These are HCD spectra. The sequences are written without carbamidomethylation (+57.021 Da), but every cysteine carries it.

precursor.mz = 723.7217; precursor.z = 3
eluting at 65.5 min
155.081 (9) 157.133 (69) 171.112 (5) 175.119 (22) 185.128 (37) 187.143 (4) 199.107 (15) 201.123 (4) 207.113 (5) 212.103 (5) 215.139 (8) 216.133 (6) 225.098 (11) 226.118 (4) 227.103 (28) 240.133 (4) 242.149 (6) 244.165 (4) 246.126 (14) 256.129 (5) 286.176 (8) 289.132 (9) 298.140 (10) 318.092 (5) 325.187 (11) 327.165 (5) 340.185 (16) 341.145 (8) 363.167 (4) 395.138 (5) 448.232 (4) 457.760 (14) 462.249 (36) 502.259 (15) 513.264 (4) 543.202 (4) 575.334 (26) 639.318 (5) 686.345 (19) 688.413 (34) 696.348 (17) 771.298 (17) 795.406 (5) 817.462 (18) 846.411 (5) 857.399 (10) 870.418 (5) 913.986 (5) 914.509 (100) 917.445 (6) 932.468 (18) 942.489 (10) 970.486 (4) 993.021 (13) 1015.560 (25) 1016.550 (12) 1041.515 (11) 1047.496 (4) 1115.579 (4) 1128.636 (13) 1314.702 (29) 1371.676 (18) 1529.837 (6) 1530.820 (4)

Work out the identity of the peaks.
175.119 -> y1 +R, 462.249 -> y4 +GVM, 575.334 -> y5 +L, 688.413 -> y6 +L, 817.462 -> y7 +E, 914.509 -> y8 +P, 457.760 -> y8++, 1015.560 -> y9 +T, 1128.636 -> y10 +I, 1314.702 -> y12 +GE, 1529.837 -> y14 +SK, 913.986 -> y17++ +PAE, 942.489 -> y18++ +G, 993.021 -> y19++ +T, 185.128 -> b2 +AL, 286.176 -> b3 +T, 1041.515 -> b11, 289.132 -> y2-NH3, 325.187 -> b4-H2O, 448.232 -> b10-NH3++, 157.133 -> a2, 155.081 -> int. GP, 171.112 -> int. LG, 187.143 -> int. LT-CO, 199.107 -> int. TP, 215.139 -> int. LT, 216.133 -> int. SK, 226.118 -> int. GPA, 227.103 -> int. PE, 256.129 -> int. TGP, 298.140 -> int. PAE, 327.165 -> int. TGPA, 340.185 -> int. PEL, 513.264 -> int. PAESK

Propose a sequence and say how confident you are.
ALTGPAESKGEITPELLGVMR - 0.99

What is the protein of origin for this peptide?
Guanine nucleotide-binding protein G(z) subunit alpha (GNAZ, P19086), residues 109 to 129.